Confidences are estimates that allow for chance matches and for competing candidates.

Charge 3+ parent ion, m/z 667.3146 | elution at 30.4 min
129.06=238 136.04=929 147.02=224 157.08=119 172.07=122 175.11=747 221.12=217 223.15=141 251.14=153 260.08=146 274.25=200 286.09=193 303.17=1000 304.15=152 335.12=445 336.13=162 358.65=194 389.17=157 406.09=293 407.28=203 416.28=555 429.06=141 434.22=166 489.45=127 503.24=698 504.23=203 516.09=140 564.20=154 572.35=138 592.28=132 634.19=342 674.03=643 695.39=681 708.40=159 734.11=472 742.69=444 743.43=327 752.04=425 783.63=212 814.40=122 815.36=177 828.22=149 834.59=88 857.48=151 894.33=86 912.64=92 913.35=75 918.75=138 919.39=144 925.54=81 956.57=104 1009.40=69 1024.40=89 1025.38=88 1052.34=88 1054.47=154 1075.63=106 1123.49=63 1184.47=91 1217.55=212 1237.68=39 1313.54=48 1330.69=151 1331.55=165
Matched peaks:
136.04 imm Y
157.08 y1-18
175.11 y1
221.12 b2
303.17 y2
335.12 b3
416.28 y3
434.22 b4
503.24 y4
504.23 y4 M+1
674.03 b11^2
734.11 y11^2
913.35 b15^2
919.39 y15^2
925.54 y7
1054.47 y8
1075.63 b9
1217.55 y9
1313.54 y10-17
1330.69 y10
Match: YGNVVHLYERDC[Trioxidation]SIQR [fairly confident]
Modifications: trioxidation on C12
Elemental formula: C84H130N26O29S
Intensity explained: 48%
Cleavages seen: 14 of 15
From protein: Pyruvate carboxylase (LOC108715122, A0A1L8GCZ4)
Observed mass: 1998.922 Da
Order taken from the database: R10-D11

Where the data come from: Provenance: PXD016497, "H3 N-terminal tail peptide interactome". Taxonomy: Xenopus laevis. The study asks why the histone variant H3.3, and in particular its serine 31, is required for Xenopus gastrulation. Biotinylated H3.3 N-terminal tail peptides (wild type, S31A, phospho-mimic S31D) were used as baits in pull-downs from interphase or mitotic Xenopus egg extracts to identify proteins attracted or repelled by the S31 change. Sample conditions: material: egg extract; extract: biotinylated H3.3 N-terminal tail peptide pull-down, streptavidin beads. enzyme=trypsin. These are HCD spectra acquired on Orbitrap Fusion. Low-resolution MS/MS; allow 0.5 m/z on fragment masses.